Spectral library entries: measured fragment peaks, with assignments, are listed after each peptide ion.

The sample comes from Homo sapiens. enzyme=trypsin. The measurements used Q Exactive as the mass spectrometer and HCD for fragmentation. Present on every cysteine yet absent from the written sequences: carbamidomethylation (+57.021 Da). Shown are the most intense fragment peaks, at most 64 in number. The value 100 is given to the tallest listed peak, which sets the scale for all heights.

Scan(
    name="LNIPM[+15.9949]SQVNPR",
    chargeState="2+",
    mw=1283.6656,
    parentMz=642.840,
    ions={89.0602: 7, 91.0546: 6, 92.5781: 15, 101.0710: (23, "imm(Q)"), 102.0552: 29, 102.0916: 8, 104.0530: (27, "imm(M)"), 105.0336: 37, 110.0712: 16, 120.0806: 33, 129.1021: 26, 130.0649: 9, 130.0861: 9, 136.0753: 100, 143.1173: 17, 147.1125: 11, 150.0578: 31, 152.0540: 7, 157.1338: 7, 158.0920: (9, "y1-NH3"), 169.0966: 11, 169.1330: 6, 171.1124: 9, 173.1280: 12, 175.1186: (44, "y1"), 183.1120: 12, 187.1432: 44, 199.1798: 9, 200.1381: (18, "a2"), 201.1221: 9, 204.1347: 6, 211.1065: (18, "b2-NH3"), 215.1382: 24, 216.1215: 7, 217.0816: 6, 221.0944: 14, 228.1333: (76, "b2"), 239.9707: 71, 249.1589: 23, 251.1028: 7, 253.9860: 13, 257.9807: 45, 262.0853: 6, 272.1698: (8, "y2"), 277.1538: 8, 299.1379: 7, 357.1736: 9, 390.2074: 7, 416.2588: 19, 434.2362: 6, 440.7362: (10, "y8-CH4SO^2"), 472.7349: (17, "y8^2"), 618.3217: 8, 686.2715: 7, 687.2755: 11, 700.3722: (9, "y6"), 733.3432: 18, 799.3585: 10, 801.3632: 7, 835.3849: 12, 846.4265: 16, 847.4193: (7, "y7"), 880.4623: (42, "y8-CH4SO"), 944.4554: (16, "y8")}
)
Estimated probability: 99%

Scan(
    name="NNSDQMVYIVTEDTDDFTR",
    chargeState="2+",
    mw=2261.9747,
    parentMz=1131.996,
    ions={175.1178: (34, "y1"), 184.0707: 21, 185.1267: 25, 191.8561: 16, 229.0920: (37, "b2"), 248.1415: 18, 298.2119: 37, 331.1240: (23, "SDQ internal"), 403.4352: 22, 411.2960: 26, 423.2319: (62, "y3"), 423.9121: 20, 482.2559: 25, 538.2622: (34, "y4"), 560.2916: 25, 629.2408: 27, 742.6952: 25, 754.3278: (49, "y6"), 1099.4500: (63, "y9"), 1198.5223: (78, "y10"), 1282.6270: 39, 1311.6019: (67, "y11"), 1312.6305: 56, 1474.6830: (100, "y12"), 1475.6641: 84, 1561.6783: 32, 1573.7114: (52, "y13"), 2183.4504: 34}
)
Estimated probability: 99%

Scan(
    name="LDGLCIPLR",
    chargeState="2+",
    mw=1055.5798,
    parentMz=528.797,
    ions={79.0546: 4, 84.0448: 3, 84.0812: 6, 85.1015: 19, 86.0967: (100, "imm(L/I)"), 87.0443: 2, 89.0599: 7, 101.0710: 2, 102.0549: 2, 104.0529: 2, 110.0712: 5, 120.0806: 10, 123.0438: 37, 129.1019: 16, 130.0652: 2, 130.0857: 4, 133.0425: (4, "imm(C(cam))"), 133.0855: 4, 136.0753: 18, 143.1173: (6, "GL-CO internal"), 147.1121: 9, 157.0964: 8, 157.1332: 4, 159.0913: 3, 171.1121: (3, "GL internal"), 173.1160: 6, 175.1184: (13, "y1"), 181.0962: 2, 183.1122: 8, 183.1483: (2, "IP-CO internal"), 187.0955: 4, 199.1796: 13, 201.1225: (15, "a2"), 207.1121: 2, 211.1437: (2, "IP internal"), 223.0956: 4, 227.1741: 13, 229.1174: (11, "b2"), 231.1214: 2, 240.1333: 2, 246.1268: 4, 247.1094: 2, 248.0329: 3, 256.0045: 3, 260.1958: 10, 262.0478: 3, 270.1794: 10, 286.1387: (13, "b3"), 291.1646: 2, 304.0591: 2, 331.1424: (3, "GLC internal"), 334.0698: 2, 353.2168: 4, 368.2279: (9, "y3-NH3"), 371.2264: 4, 385.2540: (16, "y3"), 486.3658: 5, 498.3375: (6, "y4"), 605.2882: 4, 658.3677: (23, "y5"), 767.5051: 2, 771.4427: 2, 828.4727: (14, "y7"), 943.5032: (9, "y8")}
)
Estimated probability: 99%

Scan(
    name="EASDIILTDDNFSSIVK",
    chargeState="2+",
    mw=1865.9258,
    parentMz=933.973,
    ions={129.1020: (13, "y1-H2O"), 133.0856: 9, 136.0753: 26, 147.1121: (21, "y1"), 155.0813: 14, 159.0912: 11, 167.0804: 8, 173.1279: 9, 175.1183: 16, 183.0758: (20, "b2-H2O"), 183.1478: 8, 185.1645: 11, 187.1432: 11, 197.1277: 18, 199.1794: 14, 200.1020: 68, 201.0867: (12, "b2"), 201.1228: 20, 211.1434: 10, 212.1018: 15, 215.1379: 18, 216.0972: 10, 227.1746: 8, 243.1331: 16, 268.1643: 12, 270.1065: (16, "b3-H2O"), 278.1510: 16, 294.1809: 8, 296.1962: 18, 299.1379: 15, 316.1488: (13, "SDI internal"), 319.1957: 11, 327.1328: 16, 339.1286: 9, 363.1639: 47, 367.1223: 12, 385.1349: (32, "b4-H2O"), 387.1864: (10, "ASDI internal"), 403.1440: (28, "b4"), 416.2239: 13, 431.2258: 10, 446.2950: (15, "y4"), 470.2227: 10, 471.2137: 13, 479.2255: 21, 488.2309: (20, "a5"), 488.2890: 22, 498.2245: 21, 516.2269: (29, "b5"), 533.3273: (20, "y5"), 563.2924: 11, 593.2226: 9, 658.3613: 9, 676.3796: 10, 739.3789: 10, 909.4616: (15, "y8"), 952.4198: 9, 1016.5321: 42, 1125.5375: (26, "y10"), 1228.6078: 100, 1238.6196: (40, "y11"), 1351.6901: 19, 1352.7130: 15, 1504.7561: 11}
)
Estimated probability: 99%